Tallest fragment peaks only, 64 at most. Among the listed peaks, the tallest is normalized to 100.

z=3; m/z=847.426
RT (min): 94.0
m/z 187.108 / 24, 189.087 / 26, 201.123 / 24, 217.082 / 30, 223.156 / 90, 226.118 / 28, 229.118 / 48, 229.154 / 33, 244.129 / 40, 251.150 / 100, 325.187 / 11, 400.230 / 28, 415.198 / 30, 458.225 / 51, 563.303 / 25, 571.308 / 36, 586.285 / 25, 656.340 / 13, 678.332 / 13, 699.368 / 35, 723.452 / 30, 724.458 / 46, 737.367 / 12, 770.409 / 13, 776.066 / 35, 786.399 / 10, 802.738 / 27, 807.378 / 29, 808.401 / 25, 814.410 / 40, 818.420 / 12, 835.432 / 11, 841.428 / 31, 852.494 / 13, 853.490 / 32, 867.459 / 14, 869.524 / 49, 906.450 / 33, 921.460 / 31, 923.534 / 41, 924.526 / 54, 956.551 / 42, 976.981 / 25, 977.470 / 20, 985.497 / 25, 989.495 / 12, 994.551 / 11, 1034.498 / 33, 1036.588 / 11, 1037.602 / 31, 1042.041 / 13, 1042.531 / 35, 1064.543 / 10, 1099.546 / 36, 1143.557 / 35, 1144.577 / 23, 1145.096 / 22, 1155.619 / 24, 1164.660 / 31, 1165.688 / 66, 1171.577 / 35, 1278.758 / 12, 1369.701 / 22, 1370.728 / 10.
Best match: VDKDLQSLEDILHQVEN[Deamidated]KTSEV [99%]
Calculated mass: 2539.2653 Da | Source protein: Fibrinogen gamma chain (FGG, P02679) | Protein positions: 62-83 | Species: Homo sapiens | Residues the ladder does not order: L8-D10, K18-V22
Ion assignments:
| m/z | ion |
|---|---|
| 187.11 | a2+ |
| 229.12 | y2-H2O+ |
| 325.19 | b3-H2O+ |
| 458.23 | b4+ |
| 563.30 | y5+ |
| 571.31 | b5+ |
| 586.29 | y10++ |
| 678.33 | y6+ |
| 699.37 | b6+ |
| 776.07 | y20+++ |
| 786.40 | b7+ |
| 807.38 | y7+ |
| 814.41 | y21+++ |
| 841.43 | precursor-H2O+++ |
| 867.46 | b15++ |
| 906.45 | y8+ |
| 921.46 | y16++ |
| 976.98 | y17-NH3++ |
| 985.50 | y17++ |
| 989.50 | b17++ |
| 1034.50 | y9+ |
| 1042.04 | y18++ |
| 1099.55 | y19++ |
| 1143.56 | b10+ |
| 1171.58 | y10+ |
| 1369.70 | b12+ |

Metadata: Sample source (organism): Homo sapiens. Sample details: material: lung tissue; clinical group: adjacent non-malignant lung tissue; method: nanoLC-MS/MS, Q Exactive Plus, data-dependent, label-free. Fragmentation mode: HCD.